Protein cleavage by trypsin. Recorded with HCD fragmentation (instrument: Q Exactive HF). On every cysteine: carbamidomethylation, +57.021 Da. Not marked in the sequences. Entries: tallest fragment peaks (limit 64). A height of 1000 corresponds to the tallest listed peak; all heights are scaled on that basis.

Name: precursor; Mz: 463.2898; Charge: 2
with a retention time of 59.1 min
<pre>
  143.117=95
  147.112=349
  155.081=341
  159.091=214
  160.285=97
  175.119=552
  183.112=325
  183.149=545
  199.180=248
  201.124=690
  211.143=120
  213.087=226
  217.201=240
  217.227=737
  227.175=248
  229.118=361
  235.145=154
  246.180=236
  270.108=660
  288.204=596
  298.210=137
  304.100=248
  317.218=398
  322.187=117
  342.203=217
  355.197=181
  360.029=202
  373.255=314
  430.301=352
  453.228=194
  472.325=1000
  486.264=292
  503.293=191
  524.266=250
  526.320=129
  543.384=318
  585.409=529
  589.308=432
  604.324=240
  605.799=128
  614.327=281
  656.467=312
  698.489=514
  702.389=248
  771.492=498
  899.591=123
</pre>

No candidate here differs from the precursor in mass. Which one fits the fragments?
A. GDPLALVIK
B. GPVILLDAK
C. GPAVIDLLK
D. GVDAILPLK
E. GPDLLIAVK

E (GPDLLIAVK).

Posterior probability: 0.99
Ion assignments:
ion	m/z
y1	147.112
y2	246.180
y3	317.218
y4	430.301
y5	543.384
y6	656.467
y7	771.492
b2	155.081
b3	270.108
LIA internal	298.210
DLL internal	342.203
Likely also present: RISEQFTAMFR/3 at m/z 462.57, with y1 175.119, y2 322.187, y3 453.228, b4 486.264, y4 524.266, b5 614.327